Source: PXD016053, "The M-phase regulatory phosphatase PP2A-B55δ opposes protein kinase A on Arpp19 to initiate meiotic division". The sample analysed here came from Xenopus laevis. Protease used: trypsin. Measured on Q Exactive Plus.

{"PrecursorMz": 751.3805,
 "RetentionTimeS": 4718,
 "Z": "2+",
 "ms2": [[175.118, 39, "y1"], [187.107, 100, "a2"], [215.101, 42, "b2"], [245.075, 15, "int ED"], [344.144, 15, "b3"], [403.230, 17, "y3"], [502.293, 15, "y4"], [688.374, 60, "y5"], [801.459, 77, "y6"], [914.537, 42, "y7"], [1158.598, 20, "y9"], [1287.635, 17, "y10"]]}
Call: DVEDEILWVVER
Probability correct: 99%
Modified residues: none; Molecular formula: C67H104N16O23; Error: +0.3 ppm; Bonds covered: 8 of 11; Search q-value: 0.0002